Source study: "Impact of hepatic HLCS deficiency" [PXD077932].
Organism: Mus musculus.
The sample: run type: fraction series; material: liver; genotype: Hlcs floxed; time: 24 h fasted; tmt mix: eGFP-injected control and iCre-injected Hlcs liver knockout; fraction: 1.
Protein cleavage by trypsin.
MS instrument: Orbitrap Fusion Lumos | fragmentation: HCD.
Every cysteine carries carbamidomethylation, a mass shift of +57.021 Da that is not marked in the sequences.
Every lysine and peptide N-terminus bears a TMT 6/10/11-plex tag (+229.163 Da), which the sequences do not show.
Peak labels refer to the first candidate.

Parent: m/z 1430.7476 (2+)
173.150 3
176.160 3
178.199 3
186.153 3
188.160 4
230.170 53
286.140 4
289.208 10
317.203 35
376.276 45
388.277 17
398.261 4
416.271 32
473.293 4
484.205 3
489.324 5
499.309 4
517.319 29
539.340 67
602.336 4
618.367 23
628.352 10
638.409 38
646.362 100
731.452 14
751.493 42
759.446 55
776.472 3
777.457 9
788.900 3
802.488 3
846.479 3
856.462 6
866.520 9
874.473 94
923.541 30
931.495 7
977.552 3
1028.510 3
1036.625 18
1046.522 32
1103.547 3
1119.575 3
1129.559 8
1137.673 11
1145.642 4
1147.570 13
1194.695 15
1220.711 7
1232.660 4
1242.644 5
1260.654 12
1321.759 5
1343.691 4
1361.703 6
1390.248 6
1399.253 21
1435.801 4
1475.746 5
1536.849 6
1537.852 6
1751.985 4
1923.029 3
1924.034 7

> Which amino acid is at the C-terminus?
It is lysine (K).

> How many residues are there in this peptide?
Its length is 22 residues.

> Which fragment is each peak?
230.170 = whole tag | 286.140 = internal LN(deam)G | 289.208 = a1+ | 317.203 = b1+ | 376.276 = y1+ | 388.277 = a2+ | 398.261 = b2-H2O+ | 416.271 = b2+ | 489.324 = a3+ | 499.309 = b3-H2O+ | 517.319 = b3+ | 539.340 = y2+ | 618.367 = a4+ | 628.352 = b4-H2O+ | 638.409 = y3+ | 646.362 = b4+ | 731.452 = a5+ | 751.493 = y4+ | 759.446 = b5+ | 846.479 = a6+ | 856.462 = b6-H2O+ | 866.520 = y5+ | 874.473 = b6+ | 923.541 = y6+ | 931.495 = b7+ | 1028.510 = b8-H2O+ | 1036.625 = y7+ | 1046.522 = b8+ | 1119.575 = a9+ | 1129.559 = b9-H2O+ | 1137.673 = y8+ | 1147.570 = b9+ | 1220.711 = y9-CH4SO+ | 1232.660 = a10+ | 1242.644 = b10-H2O+ | 1260.654 = b10+ | 1321.759 = y10-CH4SO+ | 1343.691 = b11-H2O+ | 1361.703 = b11+ | 1435.801 = y11-CH4SO+ | 1475.746 = b12+ | 1536.849 = y12-CH4SO+ | 1537.852 = y12-CH4SO+ iso1 | 1923.029 = y16-CH4SO+

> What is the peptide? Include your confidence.
SVTELN(deam)GDTITNTM(ox)TLGDIVYK (prob. 99%)